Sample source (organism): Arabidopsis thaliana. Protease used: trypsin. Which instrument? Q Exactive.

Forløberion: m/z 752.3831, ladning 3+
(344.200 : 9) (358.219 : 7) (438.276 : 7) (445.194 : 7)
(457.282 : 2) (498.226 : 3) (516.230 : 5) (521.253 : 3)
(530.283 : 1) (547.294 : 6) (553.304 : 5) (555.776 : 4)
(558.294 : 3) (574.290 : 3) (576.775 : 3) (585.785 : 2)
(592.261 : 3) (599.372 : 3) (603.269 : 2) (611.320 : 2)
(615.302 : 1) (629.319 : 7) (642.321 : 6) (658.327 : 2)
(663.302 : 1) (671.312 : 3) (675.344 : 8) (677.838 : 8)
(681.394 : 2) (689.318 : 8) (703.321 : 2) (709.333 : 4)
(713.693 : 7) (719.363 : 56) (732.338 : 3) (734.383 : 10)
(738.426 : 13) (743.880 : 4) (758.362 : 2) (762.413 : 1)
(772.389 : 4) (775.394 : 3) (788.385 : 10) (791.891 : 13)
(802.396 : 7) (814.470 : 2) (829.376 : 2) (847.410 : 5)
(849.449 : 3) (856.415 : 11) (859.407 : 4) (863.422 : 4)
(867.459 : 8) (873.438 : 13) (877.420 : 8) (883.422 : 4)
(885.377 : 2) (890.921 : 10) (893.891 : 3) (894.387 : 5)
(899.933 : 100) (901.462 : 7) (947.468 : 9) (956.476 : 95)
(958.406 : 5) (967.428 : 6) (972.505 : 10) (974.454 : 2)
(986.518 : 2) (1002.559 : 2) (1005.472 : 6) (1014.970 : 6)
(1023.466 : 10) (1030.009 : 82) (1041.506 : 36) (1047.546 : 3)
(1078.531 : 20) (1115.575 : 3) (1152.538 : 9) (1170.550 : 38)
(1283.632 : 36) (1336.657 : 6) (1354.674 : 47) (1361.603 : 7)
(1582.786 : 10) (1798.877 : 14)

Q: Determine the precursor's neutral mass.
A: 2254.127 Da, from (m/z − 1.00728) × 3.

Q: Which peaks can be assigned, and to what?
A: {"y15++": 899.933, "y16++": 956.476, "y17++": 1030.009, "y18+++": 719.363, "y11": 1354.674, "y9": 1170.550, "y10": 1283.632, "y8": 1041.506, "y18++": 1078.531, "y15": 1798.877, "y13++": 791.891, "y6": 738.426, "y14++": 856.415, "y13": 1582.786, "b9": 972.505, "b7": 788.385, "y15-H2O++": 890.921, "y12++": 734.383, "y16-H2O++": 947.468, "y9-H2O": 1152.538, "b3": 344.200, "y11++": 677.838, "int. PFISED": 689.318, "y7": 867.459, "y3": 438.276, "b8": 901.462, "int. ISED": 445.194, "y11-H2O": 1336.657, "y10++": 642.321, "y14-H2O++": 847.410, "y4": 553.304, "y8++": 521.253, "y7-H2O": 849.449, "y9-H2O++": 576.775, "int. PFISE": 574.290, "y9++": 585.785, "b4": 457.282, "y5": 681.394}

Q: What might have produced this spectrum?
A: VPFISEDIALEC(pam)EGKDKYK - strong, 90%